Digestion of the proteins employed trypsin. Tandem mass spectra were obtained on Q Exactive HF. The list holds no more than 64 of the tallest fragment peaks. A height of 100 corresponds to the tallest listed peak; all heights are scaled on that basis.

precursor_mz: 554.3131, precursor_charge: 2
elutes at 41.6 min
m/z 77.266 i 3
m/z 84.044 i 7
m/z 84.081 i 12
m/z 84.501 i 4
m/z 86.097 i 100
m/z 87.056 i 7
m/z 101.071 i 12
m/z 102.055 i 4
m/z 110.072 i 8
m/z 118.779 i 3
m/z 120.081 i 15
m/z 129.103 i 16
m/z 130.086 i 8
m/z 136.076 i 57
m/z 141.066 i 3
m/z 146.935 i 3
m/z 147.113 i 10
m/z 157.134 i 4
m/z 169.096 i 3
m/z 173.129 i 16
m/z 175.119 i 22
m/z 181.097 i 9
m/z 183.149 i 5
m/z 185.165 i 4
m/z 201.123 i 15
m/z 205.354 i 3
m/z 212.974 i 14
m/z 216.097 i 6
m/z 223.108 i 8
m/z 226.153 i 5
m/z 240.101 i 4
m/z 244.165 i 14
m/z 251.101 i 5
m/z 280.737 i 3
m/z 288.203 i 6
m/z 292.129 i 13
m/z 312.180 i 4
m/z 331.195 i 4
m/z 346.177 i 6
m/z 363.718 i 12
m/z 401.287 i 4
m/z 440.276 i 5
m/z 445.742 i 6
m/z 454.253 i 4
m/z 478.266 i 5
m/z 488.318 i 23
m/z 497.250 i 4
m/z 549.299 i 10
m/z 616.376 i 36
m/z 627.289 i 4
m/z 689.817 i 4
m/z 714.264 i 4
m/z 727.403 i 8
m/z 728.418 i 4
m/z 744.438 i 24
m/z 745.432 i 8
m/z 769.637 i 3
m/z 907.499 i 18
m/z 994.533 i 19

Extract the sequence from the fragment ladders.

The precursor sits at m/z 554.3131 with charge 2+, so the neutral mass is 1106.612 Da.

y ions: C-terminus first, starting mass water plus a proton (19.018):
y1 175.119: +156.101 = R
y2 288.203: +113.084 = L/I
y3 401.287: +113.084 = L/I
y4 488.318: +87.031 = S
y5 616.376: +128.058 = Q
y6 744.438: +128.062 = Q
y7 907.499: +163.061 = Y
y8 994.533: +87.034 = S
How far from the last y ion to MH+? 113.09 = L/I

The peptide comes out as LSYQQSLLR, calculated mass 1106.608 Da. Note that the steps do not separate L from I.

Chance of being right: 99%
Peak assignments:
- y_1, 175.12
- y_2, 288.20
- y_3, 401.29
- y_4, 488.32
- y_5, 616.38
- y_6, 744.44
- y_7, 907.50
- y_7++, 454.25
- y_8, 994.53
- b_2, 201.12
- y_6-NH3, 727.40
- y_6-H2O++, 363.72
- y_7-NH3++, 445.74
- b_3-H2O, 346.18
- a_2, 173.13
- int(QS), 216.10
- int(SY-CO), 223.11
- int(SY), 251.10
- int(YQ), 292.13
- Imm-Q-NH3, 84.04
- Imm-L/I, 86.10
- Imm-Q, 101.07
- Imm-Y, 136.08